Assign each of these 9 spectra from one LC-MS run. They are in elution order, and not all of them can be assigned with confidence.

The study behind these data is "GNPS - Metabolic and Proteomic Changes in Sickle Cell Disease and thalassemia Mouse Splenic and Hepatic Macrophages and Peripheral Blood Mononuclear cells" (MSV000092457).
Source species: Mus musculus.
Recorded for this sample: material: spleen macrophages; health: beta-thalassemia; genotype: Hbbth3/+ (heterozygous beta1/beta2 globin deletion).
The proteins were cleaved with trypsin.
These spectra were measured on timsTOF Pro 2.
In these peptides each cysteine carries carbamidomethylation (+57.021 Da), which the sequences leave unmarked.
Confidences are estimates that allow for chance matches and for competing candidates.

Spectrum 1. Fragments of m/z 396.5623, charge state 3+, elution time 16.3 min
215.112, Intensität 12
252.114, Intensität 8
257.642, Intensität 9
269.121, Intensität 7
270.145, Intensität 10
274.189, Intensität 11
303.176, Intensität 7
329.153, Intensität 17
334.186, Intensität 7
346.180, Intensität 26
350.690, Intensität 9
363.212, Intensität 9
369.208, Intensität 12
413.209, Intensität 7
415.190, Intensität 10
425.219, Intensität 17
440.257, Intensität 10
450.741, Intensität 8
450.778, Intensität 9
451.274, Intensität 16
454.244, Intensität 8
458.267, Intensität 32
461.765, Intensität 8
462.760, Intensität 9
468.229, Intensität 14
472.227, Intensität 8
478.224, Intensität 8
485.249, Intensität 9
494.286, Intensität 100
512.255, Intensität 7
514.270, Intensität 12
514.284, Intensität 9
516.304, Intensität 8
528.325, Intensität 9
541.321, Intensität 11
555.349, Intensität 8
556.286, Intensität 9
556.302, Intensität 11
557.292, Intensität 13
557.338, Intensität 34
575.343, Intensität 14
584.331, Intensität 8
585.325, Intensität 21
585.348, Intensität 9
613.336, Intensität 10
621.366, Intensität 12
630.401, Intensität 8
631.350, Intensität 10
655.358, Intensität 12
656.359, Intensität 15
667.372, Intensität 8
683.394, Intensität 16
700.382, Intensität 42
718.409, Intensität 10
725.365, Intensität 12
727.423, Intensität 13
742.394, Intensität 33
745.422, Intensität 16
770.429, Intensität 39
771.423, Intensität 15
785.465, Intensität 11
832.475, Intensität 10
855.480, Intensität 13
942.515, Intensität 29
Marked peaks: 575.343 y5, 494.286 y8++ +RQQ, 613.336 b5, 700.382 b6 +S, 350.690 b6++, 557.338 y5-H2O, 585.348 a5
Peptide call: LSRQQSLVEK
P(correct): 75%
Observed mass: 1186.665 Da

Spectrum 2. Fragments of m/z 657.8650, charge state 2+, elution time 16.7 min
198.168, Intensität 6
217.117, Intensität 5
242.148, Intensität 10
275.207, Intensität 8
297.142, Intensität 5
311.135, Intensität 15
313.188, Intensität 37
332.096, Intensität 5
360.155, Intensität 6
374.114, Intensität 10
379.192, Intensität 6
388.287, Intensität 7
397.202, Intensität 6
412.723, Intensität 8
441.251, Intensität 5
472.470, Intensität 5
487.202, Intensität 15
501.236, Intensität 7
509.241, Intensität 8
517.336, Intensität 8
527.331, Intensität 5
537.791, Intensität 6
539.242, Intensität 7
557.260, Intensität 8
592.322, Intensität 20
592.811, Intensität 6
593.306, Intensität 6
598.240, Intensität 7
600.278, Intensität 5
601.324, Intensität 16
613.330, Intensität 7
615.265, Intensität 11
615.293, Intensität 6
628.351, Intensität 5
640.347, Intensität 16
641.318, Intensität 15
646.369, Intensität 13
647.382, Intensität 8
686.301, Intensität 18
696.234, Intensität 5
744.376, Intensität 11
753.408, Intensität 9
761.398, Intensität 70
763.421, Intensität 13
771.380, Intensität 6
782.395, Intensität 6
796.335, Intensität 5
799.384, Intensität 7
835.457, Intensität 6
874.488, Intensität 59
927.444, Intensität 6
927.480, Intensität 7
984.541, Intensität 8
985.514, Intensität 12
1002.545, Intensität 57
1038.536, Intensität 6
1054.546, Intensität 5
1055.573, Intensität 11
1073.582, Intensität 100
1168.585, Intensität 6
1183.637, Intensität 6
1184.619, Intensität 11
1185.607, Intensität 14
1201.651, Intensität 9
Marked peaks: 275.207 y2 +KK, 388.287 y3 +L, 517.336 y4 +E, 646.369 y5 +E, 761.398 y6 +D, 874.488 y7 +L, 1002.545 y8 +Q, 1073.582 y9 +A, 1201.651 y10 +Q, 601.324 y10++, 242.148 b2 +LQ, 313.188 b3 +A, 441.251 b4 +Q, 927.444 b8, 744.376 y6-NH3, 984.541 y8-H2O, 985.514 y8-NH3, 1055.573 y9-H2O, 1183.637 y10-H2O, 1184.619 y10-NH3, 592.322 y10-H2O++, 592.811 y10-NH3++, 487.202 internal LDEE
Peptide call: LQAQLDEELKK
P(correct): 99%
Formula: C57H99N15O20
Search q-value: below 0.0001
Taxon: Mus musculus
Observed mass: 1313.715 Da
Stretches of unproven order: none

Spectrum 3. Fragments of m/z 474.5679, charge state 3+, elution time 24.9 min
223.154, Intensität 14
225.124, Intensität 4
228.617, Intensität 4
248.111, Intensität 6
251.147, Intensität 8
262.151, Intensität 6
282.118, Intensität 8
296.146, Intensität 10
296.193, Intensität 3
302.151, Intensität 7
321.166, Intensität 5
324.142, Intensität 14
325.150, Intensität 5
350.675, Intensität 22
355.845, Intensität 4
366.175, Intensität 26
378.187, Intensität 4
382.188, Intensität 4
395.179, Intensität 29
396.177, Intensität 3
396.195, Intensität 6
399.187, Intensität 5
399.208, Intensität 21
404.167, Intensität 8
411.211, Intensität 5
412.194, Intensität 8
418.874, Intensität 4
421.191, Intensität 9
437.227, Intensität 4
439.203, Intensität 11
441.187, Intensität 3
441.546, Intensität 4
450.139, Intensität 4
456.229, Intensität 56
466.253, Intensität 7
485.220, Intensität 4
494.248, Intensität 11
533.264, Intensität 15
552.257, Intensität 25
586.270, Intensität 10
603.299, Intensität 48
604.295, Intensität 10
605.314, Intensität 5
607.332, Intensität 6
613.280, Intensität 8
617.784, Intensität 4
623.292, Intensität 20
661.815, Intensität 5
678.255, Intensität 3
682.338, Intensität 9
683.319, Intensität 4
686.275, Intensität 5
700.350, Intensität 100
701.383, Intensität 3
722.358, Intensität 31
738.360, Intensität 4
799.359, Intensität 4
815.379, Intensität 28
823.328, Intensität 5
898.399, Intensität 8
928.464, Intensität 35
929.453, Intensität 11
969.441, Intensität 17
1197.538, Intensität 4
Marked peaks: 262.151 y2 +SR, 399.208 y3 +H, 456.229 y4 +G, 228.617 y4++, 603.299 y5 +F, 302.151 y5++, 700.350 y6 +P, 350.675 y6++, 815.379 y7 +D, 928.464 y8 +I, 533.264 y9++ +H, 355.845 y9+++, 661.815 y11++ +AW, 441.546 y11+++, 494.248 b4, 607.332 b5 +I, 722.358 b6 +D, 382.188 y3-NH3, 439.203 y4-NH3, 586.270 y5-NH3, 682.338 y6-H2O, 683.319 y6-NH3, 399.187 y7-H2O++, 617.784 y10-NH3++, 466.253 a4, 223.154 internal HI-CO, 251.147 internal HI, 282.118 internal GHS, 324.142 internal WH, 366.175 internal HID, 395.179 internal AWH, 437.227 internal WHI, 552.257 internal WHID
Peptide call: VAWHIDPFGHSR
P(correct): 99%
Formula: C66H92N20O16
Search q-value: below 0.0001
Taxon: Mus musculus
Observed mass: 1420.682 Da
Stretches of unproven order: A2-W3, S11-R12

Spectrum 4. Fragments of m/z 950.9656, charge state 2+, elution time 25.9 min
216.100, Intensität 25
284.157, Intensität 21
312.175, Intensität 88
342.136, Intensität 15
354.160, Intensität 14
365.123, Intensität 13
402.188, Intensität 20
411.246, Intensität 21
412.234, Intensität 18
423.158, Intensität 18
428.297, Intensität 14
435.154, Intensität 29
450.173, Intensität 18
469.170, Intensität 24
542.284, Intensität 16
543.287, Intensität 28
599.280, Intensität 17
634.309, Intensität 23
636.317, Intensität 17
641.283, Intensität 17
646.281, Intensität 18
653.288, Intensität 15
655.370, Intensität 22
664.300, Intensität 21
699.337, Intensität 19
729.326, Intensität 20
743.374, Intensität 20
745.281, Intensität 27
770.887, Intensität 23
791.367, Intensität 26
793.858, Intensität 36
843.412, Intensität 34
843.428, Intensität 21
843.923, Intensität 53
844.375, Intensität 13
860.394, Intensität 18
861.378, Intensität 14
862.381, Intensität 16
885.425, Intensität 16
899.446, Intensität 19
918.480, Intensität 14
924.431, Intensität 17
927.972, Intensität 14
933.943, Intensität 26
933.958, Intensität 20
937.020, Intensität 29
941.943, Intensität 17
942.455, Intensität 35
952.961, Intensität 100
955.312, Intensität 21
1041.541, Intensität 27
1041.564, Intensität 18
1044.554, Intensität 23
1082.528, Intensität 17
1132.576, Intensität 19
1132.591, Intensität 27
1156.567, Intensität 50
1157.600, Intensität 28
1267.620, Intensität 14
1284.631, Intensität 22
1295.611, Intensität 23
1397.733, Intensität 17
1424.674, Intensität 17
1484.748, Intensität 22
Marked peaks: 312.175 y2 +HR, 411.246 y3 +V, 542.284 y4 +M, 655.370 y5 +L, 1041.541 y9, 1156.567 y10 +D, 1284.631 y11 +Q, 1397.733 y12 +L, 1484.748 y13 +S, 843.412 y16++ +GGS, 216.100 b2 +SQ, 1267.620 y11-NH3, 634.309 y11-NH3++, 599.280 b7-H2O, 941.943 precursor-H2O++, 942.455 precursor-NH3++
Peptide call: SQGGSSLQDGSLELMVHR
P(correct): 99%
Formula: C77H129N25O29S
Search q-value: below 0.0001
Taxon: Mus musculus
Observed mass: 1899.917 Da
Stretches of unproven order: S1-Q2, G3-S5, G10-E13, H17-R18

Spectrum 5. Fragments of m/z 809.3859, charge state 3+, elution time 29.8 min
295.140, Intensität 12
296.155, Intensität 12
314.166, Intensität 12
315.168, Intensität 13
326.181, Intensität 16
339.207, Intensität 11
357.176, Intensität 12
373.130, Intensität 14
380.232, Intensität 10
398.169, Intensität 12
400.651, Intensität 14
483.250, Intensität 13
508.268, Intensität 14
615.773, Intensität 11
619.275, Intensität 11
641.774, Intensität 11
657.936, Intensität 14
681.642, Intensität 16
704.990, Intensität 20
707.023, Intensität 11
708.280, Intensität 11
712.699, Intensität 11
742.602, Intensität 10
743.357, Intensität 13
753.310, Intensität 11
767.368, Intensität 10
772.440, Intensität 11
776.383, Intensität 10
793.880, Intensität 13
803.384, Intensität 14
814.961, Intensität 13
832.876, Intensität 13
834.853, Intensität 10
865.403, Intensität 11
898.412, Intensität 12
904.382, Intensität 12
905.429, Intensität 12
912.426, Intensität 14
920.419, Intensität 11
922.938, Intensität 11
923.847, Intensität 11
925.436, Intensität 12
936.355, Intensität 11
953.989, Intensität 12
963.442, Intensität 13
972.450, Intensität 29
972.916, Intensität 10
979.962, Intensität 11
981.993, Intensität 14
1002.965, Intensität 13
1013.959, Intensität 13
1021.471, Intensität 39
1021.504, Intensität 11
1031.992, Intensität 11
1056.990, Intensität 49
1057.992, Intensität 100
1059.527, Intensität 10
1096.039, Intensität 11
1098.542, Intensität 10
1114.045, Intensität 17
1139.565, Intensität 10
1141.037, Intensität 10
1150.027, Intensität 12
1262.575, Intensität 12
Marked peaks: 832.876 y13++, 898.412 y14++ +M, 1021.471 y16++ +VF, 1056.990 y17++ +A, 314.166 b3 +EAI, 1262.575 b11, 1002.965 b17++, 963.442 y15-NH3++, 296.155 b3-H2O, 803.384 precursor-H2O+++
Peptide call: EAIAVFMEHSFKDENQQFQK
P(correct): 90%
Formula: C108H160N28O34S
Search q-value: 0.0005
Taxon: Mus musculus
Observed mass: 2425.136 Da
Stretches of unproven order: E1-I3, V5-F6, E8-F11, K12-Q17, F18-K20

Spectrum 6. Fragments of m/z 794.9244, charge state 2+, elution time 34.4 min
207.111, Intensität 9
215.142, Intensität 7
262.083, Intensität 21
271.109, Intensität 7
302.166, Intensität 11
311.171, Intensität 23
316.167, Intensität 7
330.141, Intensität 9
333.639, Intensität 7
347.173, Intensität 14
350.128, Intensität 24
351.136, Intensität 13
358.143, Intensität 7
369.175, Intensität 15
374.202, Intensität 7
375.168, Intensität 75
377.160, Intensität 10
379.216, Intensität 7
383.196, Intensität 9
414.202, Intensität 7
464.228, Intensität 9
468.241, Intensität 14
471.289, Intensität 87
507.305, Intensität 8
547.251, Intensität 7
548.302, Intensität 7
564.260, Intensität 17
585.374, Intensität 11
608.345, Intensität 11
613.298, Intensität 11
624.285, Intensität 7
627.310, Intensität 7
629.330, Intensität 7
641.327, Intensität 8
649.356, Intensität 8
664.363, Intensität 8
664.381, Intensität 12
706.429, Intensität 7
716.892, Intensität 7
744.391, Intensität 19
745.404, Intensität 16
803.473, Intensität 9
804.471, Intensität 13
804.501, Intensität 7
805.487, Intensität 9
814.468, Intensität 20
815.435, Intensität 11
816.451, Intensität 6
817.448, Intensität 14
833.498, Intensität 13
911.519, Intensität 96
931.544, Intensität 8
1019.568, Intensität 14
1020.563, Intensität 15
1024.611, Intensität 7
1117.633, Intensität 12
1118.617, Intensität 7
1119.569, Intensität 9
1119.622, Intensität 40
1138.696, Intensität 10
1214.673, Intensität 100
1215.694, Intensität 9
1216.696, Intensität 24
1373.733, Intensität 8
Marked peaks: 471.289 y4, 1214.673 y11, 664.381 y12++ +L, 262.083 b2 +M(+15.99)N, 375.168 b3 +L, 814.468 y7-H2O, 311.171 b3-CH4SO, 358.143 b3-NH3, 347.173 a3
Peptide call: M(+15.99)NLPGEVTFLPLNK
P(correct): 90%
Formula: C72H117N17O21S
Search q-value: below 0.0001
Taxon: Mus musculus
Observed mass: 1587.834 Da
Stretches of unproven order: M1-N2, P4-L10, P11-K14
Further peaks fit a co-eluting peptide: VGPDVVTDPAFLVTR/2 at m/z 793.43, with 369.175 b4, 468.241 b5, 803.473 y7, 1118.617 y10

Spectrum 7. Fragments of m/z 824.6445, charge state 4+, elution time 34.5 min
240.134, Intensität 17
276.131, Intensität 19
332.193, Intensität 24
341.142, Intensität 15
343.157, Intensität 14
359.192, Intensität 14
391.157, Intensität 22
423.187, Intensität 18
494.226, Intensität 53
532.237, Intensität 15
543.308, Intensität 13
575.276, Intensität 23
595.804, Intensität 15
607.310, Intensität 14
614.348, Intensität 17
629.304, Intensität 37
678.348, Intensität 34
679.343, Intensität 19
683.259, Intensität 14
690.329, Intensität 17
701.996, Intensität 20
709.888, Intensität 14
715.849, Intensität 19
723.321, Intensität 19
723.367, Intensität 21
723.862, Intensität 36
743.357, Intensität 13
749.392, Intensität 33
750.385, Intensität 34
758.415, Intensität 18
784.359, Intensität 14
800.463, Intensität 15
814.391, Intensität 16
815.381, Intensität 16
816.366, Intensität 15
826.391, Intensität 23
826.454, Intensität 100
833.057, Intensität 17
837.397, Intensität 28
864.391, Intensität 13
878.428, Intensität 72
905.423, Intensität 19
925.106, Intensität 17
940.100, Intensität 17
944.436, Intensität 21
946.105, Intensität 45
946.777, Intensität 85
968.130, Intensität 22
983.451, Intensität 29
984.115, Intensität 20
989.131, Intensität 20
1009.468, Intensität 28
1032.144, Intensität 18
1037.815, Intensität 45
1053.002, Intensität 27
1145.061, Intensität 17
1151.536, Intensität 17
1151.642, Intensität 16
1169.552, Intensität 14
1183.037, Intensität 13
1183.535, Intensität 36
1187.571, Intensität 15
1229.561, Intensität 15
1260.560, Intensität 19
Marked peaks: 423.187 y3 +M(+15.99)EK, 494.226 y4 +A, 607.310 y5 +L, 678.348 y6 +A, 749.392 y7 +A, 878.428 y8 +E, 1009.468 y9 +M, 905.423 y16++, 1183.535 y21++, 946.105 y25+++, 1037.815 y27+++ +FQ, 332.193 b3 +ALF, 575.276 b5 +QD, 679.343 b12++, 359.192 y3-CH4SO, 543.308 y5-CH4SO, 614.348 y6-CH4SO, 532.237 y10-NH3++, 1151.536 y21-CH4SO++, 343.157 internal QDV, 391.157 internal FQD
Peptide call: ALFQDVQKPSQDEWGKTQEAMEAALAM(+15.99)EK
P(correct): 99%
Formula: C142H223N37O49S2
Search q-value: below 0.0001
Observed mass: 3294.549 Da
Stretches of unproven order: A1-L2, V6-K8, P9-D12, W14-A20, M27-K29

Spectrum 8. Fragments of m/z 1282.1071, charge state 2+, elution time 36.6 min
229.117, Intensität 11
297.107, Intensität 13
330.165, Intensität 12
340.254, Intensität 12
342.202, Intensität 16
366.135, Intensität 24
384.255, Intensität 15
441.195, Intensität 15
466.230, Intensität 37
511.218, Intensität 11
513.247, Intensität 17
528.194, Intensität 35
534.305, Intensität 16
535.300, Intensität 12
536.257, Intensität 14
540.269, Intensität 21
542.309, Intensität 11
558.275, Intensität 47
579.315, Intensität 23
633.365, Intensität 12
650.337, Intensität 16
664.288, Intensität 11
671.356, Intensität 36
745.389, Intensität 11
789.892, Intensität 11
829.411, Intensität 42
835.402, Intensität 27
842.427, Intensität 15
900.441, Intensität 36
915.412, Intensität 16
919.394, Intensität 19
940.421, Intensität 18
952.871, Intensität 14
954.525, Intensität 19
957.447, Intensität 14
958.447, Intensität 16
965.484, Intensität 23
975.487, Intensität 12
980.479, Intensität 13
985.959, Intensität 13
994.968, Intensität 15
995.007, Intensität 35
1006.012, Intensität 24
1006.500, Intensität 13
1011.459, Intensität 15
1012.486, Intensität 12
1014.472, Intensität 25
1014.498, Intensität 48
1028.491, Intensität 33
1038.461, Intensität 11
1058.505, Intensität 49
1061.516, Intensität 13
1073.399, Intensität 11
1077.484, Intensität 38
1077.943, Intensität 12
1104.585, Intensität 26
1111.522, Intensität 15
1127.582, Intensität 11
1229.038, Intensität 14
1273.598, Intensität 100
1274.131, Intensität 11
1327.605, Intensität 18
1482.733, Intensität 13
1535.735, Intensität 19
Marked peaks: 466.230 y4, 579.315 y5 +I, 829.411 y7 +SY, 900.441 y8 +A, 1014.498 y9 +N, 1127.582 y10 +I, 1535.735 y14, 1111.522 y21++, 229.117 b2 +VE, 342.202 b3 +L, 558.275 b5 +SE, 671.356 b6 +I, 842.427 b8 +NG, 957.447 b9 +D, 1028.491 b10 +A, 1273.598 b13 +GST, 994.968 y19-NH3++, 540.269 b5-H2O, 940.421 b9-NH3, 1011.459 b10-NH3, 330.165 internal ELS, 958.447 b9 13C
Peptide call: VELSEINGDAGSTYINASYIDGFK
P(correct): 99%
Formula: C113H171N27O41
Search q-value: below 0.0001
Taxon: Mus musculus
Observed mass: 2562.200 Da
Stretches of unproven order: V1-E2, S4-E5, N7-G8, G11-T13, S18-Y19, D21-K24

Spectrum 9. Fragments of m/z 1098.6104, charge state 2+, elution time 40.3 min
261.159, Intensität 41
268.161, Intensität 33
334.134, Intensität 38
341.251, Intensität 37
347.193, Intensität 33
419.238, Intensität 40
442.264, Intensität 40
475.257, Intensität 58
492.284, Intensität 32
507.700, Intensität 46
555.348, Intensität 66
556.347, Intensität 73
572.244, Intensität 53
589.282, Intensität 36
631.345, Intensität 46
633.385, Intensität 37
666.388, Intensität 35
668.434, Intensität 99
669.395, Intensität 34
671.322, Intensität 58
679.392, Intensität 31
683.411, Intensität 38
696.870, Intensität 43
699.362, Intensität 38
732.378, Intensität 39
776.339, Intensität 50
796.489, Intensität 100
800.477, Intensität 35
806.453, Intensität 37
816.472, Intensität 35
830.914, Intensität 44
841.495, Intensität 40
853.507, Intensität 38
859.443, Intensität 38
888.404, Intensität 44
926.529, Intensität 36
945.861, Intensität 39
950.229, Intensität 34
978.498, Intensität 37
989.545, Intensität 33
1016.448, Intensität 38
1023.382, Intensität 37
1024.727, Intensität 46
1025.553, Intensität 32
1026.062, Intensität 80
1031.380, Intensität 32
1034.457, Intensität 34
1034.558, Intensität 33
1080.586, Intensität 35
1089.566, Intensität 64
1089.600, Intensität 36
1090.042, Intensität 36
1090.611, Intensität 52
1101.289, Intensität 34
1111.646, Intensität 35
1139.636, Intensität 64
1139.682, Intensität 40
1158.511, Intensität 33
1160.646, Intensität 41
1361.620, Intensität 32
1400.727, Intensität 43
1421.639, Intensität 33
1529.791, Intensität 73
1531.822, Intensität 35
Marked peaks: 347.193 y3 +AEK, 475.257 y4 +Q, 800.477 y7 +VIL, 1400.727 y13, 1034.558 y19++, 442.264 b4, 555.348 b5 +L, 668.434 b6 +L, 796.489 b7 +Q, 853.507 b8 +G, 1025.553 b19++, 683.411 y6-H2O, 1139.636 y10-H2O, 1026.062 y19-NH3++, 1089.600 precursor-H2O++
Peptide call: KLEALLQGGEVEEVILQAEK
P(correct): 99%
Formula: C97H166N24O33
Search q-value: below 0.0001
Taxon: Mus musculus
Observed mass: 2195.206 Da
Stretches of unproven order: L2-A4, G9-E13, V14-L16, A18-E19